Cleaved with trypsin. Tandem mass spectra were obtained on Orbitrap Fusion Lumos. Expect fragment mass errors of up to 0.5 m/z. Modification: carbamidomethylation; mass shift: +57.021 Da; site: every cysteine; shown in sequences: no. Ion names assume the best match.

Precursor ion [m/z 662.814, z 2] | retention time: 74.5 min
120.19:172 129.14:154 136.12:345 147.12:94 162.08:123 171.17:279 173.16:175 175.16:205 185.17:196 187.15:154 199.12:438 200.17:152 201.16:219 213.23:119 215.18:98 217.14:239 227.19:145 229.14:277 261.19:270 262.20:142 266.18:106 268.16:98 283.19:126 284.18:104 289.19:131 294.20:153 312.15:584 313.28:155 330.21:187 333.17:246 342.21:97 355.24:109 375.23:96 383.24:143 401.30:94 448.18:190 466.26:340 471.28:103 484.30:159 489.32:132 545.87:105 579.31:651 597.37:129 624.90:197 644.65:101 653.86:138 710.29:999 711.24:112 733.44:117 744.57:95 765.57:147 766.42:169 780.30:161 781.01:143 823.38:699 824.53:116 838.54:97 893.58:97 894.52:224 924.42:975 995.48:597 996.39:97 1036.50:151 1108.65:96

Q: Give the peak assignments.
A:
175.16: y1
199.12: b2-H2O
217.14: b2
262.20: y2
312.15: b3-H2O
330.21: b3
333.17: y3
383.24: b4-H2O
401.30: b4
448.18: y4
484.30: b5-H2O
579.31: y5
597.37: b6-H2O
653.86: parent-H2O²⁺
710.29: y6
711.24: y6 isotope
823.38: y7
824.53: y7 isotope
924.42: y8
995.48: y9
996.39: y9 isotope
1108.65: y10

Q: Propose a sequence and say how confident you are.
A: ESLATLMMDASR [confident]

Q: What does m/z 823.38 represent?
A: What appears at m/z 823.38 is y7, namely the last 7 residues (LMMDASR), charge 1+.

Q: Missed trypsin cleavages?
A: None.